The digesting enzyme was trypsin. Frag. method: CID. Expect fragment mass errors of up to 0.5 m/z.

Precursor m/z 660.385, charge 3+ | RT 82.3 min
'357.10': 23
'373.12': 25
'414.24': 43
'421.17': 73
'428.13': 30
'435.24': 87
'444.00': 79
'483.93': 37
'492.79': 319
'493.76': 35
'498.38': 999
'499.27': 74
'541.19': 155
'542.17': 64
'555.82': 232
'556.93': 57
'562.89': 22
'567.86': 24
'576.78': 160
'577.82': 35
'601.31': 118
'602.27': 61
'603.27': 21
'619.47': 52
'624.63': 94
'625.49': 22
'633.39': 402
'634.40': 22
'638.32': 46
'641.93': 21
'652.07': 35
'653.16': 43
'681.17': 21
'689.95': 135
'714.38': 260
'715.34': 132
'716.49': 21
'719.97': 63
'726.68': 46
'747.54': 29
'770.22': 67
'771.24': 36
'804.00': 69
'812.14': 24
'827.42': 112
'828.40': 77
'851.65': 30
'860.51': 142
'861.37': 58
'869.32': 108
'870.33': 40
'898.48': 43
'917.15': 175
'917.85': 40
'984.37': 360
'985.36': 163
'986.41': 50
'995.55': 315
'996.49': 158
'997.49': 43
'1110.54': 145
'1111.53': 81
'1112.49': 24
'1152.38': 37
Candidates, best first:
1. KEVALDNVDPAILDLIIK (confidence 99%)
Mods: none
Elemental formula: C90H155N21O28
Share of listed intensity explained: 83%
Bond coverage: 12 of 17
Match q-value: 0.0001
Order not fixed by the main ion series: K1-V3, D6-N7, D14-L15, I17-K18
Ion assignments:
'357.10': 23 <b3>
'373.12': 25 <y3>
'414.24': 43 <?>
'421.17': 73 <?>
'428.13': 30 <b4>
'435.24': 87 <b8^2+>
'444.00': 79 <?>
'483.93': 37 <?>
'492.79': 319 <b9^2+>
'493.76': 35 <?>
'498.38': 999 <y9^2+>
'499.27': 74 <?>
'541.19': 155 <b5 or b10^2+>
'542.17': 64 <?>
'555.82': 232 <y10^2+>
'556.93': 57 <?>
'562.89': 22 <?>
'567.86': 24 <?>
'576.78': 160 <b11^2+>
'577.82': 35 <?>
'601.31': 118 <y5>
'602.27': 61 <y5 isotope>
'603.27': 21 <?>
'619.47': 52 <?>
'624.63': 94 <b12-H2O^2+ or b12-NH3^2+>
'625.49': 22 <?>
'633.39': 402 <b12^2+>
'634.40': 22 <?>
'638.32': 46 <b6-H2O>
'641.93': 21 <?>
'652.07': 35 <?>
'653.16': 43 <?>
'681.17': 21 <?>
'689.95': 135 <b13^2+>
'714.38': 260 <y6>
'715.34': 132 <y6 isotope>
'716.49': 21 <?>
'719.97': 63 <y13^2+>
'726.68': 46 <?>
'747.54': 29 <?>
'770.22': 67 <b7>
'771.24': 36 <b7 isotope>
'804.00': 69 <b15^2+>
'812.14': 24 <?>
'827.42': 112 <y7>
'828.40': 77 <y7 isotope>
'851.65': 30 <?>
'860.51': 142 <b16^2+>
'861.37': 58 <?>
'869.32': 108 <b8>
'870.33': 40 <b8 isotope>
'898.48': 43 <y8>
'917.15': 175 <b17^2+ or y17-H2O^2+>
'917.85': 40 <?>
'984.37': 360 <b9>
'985.36': 163 <b9 isotope>
'986.41': 50 <?>
'995.55': 315 <y9>
'996.49': 158 <y9 isotope>
'997.49': 43 <?>
'1110.54': 145 <y10>
'1111.53': 81 <y10 isotope>
'1112.49': 24 <?>
'1152.38': 37 <b11>